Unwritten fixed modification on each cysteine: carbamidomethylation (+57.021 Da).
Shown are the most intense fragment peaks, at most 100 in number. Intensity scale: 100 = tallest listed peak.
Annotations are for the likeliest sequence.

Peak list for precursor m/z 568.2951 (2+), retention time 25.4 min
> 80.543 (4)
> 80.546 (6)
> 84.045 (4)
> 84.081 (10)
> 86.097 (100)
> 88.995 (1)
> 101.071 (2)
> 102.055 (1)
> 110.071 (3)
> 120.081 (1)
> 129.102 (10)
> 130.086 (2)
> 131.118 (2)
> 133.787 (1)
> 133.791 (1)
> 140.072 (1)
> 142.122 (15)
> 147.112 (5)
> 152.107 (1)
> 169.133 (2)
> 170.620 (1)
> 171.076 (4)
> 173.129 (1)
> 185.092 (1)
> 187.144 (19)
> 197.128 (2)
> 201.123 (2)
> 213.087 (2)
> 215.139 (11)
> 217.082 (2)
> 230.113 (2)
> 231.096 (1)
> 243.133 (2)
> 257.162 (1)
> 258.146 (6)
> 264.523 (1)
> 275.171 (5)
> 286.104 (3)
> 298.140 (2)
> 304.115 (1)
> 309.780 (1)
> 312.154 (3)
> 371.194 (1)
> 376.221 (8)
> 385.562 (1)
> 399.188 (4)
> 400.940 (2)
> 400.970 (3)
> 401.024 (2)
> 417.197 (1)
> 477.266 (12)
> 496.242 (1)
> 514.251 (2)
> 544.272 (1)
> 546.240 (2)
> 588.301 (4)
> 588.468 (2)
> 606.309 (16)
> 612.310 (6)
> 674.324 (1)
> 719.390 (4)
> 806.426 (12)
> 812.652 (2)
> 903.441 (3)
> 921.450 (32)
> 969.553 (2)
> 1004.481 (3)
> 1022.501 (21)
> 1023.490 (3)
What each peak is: 86.097 L/I immonium | 921.450 y8 | 1022.501 y9 | 187.144 a2 | 606.309 y5 | 806.426 y7 | 477.266 y4 | 215.139 b2 | 129.102 y1-H2O | 84.081 K-NH3 immonium | 376.221 y3 | 258.146 y2-NH3 | 275.171 y2 | 147.112 y1 | 588.301 y5-H2O | 719.390 y6 | 84.045 E-H2O immonium | 399.188 b4-H2O | 903.441 y8-H2O | 312.154 b3-H2O | 1004.481 y9-H2O | 286.104 int. TDS-H2O | 217.082 int. TD | 130.086 y1-NH3 | 213.087 int. ET-H2O | 101.071 Q immonium | 230.113 int. TQ | 197.128 b2-H2O | 243.133 int. IE | 201.123 int. SI | 257.162 y2-H2O | 173.129 int. SI-CO | 417.197 b4 | 102.055 E immonium | 231.096 int. ET | 304.115 int. TDS
First choice: ITDSIETTQK (99%)
Elemental formula: C47H82N12O20
Error: -1.0 ppm
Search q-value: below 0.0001
Neutral mass: 1134.576 Da
Residues the ladder does not order: none

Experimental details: Sample from Schistosoma mansoni. The sample: material: esophageal fragment; time: adult, 45 days after mouse infection. The proteins were cleaved with trypsin.